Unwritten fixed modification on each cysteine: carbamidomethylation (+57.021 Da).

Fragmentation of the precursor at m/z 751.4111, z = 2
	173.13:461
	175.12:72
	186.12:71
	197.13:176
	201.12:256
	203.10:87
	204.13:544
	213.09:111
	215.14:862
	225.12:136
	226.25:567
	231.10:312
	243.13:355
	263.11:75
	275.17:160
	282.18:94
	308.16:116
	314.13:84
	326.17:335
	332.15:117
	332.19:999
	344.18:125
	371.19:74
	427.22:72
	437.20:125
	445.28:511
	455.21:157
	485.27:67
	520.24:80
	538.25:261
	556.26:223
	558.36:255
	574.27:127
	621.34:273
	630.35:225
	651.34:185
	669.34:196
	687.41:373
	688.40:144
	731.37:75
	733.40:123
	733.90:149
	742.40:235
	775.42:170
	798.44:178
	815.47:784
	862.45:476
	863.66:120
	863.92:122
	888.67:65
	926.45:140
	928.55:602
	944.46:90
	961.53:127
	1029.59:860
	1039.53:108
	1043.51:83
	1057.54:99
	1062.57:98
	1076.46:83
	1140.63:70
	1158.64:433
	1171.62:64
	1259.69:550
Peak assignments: {"y2+": 204.13, "y3+": 275.17, "y4+": 332.19, "y5+": 445.28, "y6+": 558.36, "y7+": 687.41, "y8+": 815.47, "y9+": 928.55, "y10+": 1029.59, "y11+": 1158.64, "y12+": 1259.69, "y12++": 630.35, "b2+": 243.13, "b3+": 344.18, "b5+": 574.27, "b8+": 944.46, "b9+": 1057.54, "y2-H2O+": 186.12, "y8-NH3+": 798.44, "y11-H2O+": 1140.63, "y12-H2O++": 621.34, "b2-H2O+": 225.12, "b3-H2O+": 326.17, "b4-H2O+": 455.21, "b5-H2O+": 556.26, "b6-H2O+": 669.34, "b8-H2O+": 926.45, "b9-H2O+": 1039.53, "a2+": 215.14, "p-H2O++": 742.40, "TE-CO internal": 203.10, "TE-H2O internal": 213.09, "TE internal": 231.10, "TET-H2O internal": 314.13, "TET internal": 332.15, "LQE internal": 371.19}
Proposed sequence: ELTETLQEIIGAGK
P(correct): 0.99
Competing matches: -
Monoisotopic mass: 1500.8035 Da
Precursor error: +2.7 ppm
Measured neutral mass: 1500.808 Da
Residues the ladder does not order: E1-L2, G13-K14
Likely also present: VTVANVESGGEFTVSSAEDILK, 3+, precursor 751.38. Ions: b2+ 201.12, b5+ 485.27, y7+ 775.42, y8+ 862.45, y9+ 961.53, b11+ 1043.51, y10+ 1062.57

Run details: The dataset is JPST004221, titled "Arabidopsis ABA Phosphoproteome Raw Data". Sample origin: Arabidopsis thaliana. The sample: strain: Col-0; genotype: wild type; material: root; treatment: abscisic acid (ABA); dose: 50 µM; time: 0 min; extract: phosphopeptide enrichment (HAMMOC). Proteolysis: trypsin. Spectra were recorded on Q Exactive using HCD fragmentation.